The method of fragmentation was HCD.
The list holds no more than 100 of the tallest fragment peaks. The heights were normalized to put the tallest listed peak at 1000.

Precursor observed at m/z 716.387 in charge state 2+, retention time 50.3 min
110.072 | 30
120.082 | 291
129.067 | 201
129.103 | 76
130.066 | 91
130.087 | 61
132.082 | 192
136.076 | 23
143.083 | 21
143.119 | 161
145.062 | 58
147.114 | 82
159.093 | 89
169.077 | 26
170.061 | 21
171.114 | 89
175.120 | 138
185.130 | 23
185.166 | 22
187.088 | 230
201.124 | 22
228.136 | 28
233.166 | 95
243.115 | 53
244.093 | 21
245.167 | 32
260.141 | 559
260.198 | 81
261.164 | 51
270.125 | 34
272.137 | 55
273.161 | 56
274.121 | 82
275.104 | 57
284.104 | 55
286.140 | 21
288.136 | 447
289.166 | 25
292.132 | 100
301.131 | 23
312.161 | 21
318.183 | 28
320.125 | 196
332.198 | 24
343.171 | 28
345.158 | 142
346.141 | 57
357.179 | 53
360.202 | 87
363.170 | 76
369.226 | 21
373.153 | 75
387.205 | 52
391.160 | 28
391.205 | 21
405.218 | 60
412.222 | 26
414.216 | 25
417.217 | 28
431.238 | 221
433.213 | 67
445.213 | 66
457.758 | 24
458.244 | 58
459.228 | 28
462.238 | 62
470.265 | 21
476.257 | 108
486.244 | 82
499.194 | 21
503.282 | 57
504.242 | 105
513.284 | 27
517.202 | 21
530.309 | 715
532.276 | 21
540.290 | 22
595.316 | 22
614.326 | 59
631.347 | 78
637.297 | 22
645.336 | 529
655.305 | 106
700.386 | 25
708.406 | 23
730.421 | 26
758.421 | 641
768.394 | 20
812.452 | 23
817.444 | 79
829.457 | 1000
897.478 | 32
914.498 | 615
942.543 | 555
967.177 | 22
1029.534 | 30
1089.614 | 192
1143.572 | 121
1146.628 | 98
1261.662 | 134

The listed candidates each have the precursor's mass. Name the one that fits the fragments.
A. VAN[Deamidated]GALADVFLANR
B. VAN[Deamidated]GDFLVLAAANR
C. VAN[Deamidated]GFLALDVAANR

Candidate C: VAN[Deamidated]GFLALDVAANR. The b and y ion matches total 8 for A, 9 for B and 14 for C.

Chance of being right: 0.99
Assigned peaks: y_1 at 175.120; y_2 at 289.166; y_3 at 360.202; y_4 at 431.238; y_5 at 530.309; y_6 at 645.336; y_7 at 758.421; y_8 at 829.457; y_9 at 942.543; y_10 at 1089.614; y_11 at 1146.628; y_12 at 1261.662; b_2 at 171.114; b_3 at 286.140; y_2-NH3 at 272.137; y_3-NH3 at 343.171; y_4-NH3 at 414.216; y_5-NH3 at 513.284; a_2 at 143.119; internal AA at 143.083; internal LA at 185.130; internal AN[Deamidated]G at 244.093; internal GFL at 318.183; internal N[Deamidated]GF at 320.125; internal FLA at 332.198; internal DVAA at 357.179; internal N[Deamidated]GFL at 433.213; imm F at 120.082